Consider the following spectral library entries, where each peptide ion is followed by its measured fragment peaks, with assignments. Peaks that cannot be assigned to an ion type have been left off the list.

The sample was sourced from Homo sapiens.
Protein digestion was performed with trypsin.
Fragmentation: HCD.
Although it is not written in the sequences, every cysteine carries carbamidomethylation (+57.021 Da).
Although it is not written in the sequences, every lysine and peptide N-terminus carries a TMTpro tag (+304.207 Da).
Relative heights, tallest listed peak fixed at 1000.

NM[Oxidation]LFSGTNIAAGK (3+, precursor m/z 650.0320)
120.081 [711] immonium F
141.066 [43] internal-GT-H2O
145.060 [51] internal-SG
159.076 [60] internal-GT
198.087 [52] internal-TN-H2O
200.139 [98] internal-NI-CO
216.097 [104] internal-TN
217.097 [37] internal-FS-H2O
228.097 [129] internal-SGT-H2O
228.134 [75] internal-NI
235.107 [54] internal-FS
246.108 [42] internal-SGT
255.108 [74] internal-GTN-H2O
273.118 [49] internal-GTN
305.215 [124] tag ion
360.150 [67] internal-SGTN
419.258 [258] b1+
451.321 [269] y1+
502.295 [122] b2-CH4SO+
508.342 [949] y2+
566.293 [720] b2+
579.378 [882] y3+
615.378 [221] b3-CH4SO+
679.376 [1000] b3+
762.446 [225] b4-CH4SO+
763.504 [47] y5+
798.450 [99] a4+
826.444 [599] b4+
849.477 [92] b5-CH4SO+
895.466 [38] b5-H2O+
906.500 [43] b6-CH4SO+
913.476 [213] b5+
970.497 [110] b6+
1053.533 [107] b7-H2O+
1071.544 [81] b7+
1121.589 [114] b8-CH4SO+
1185.586 [203] b8+
P(correct): 99%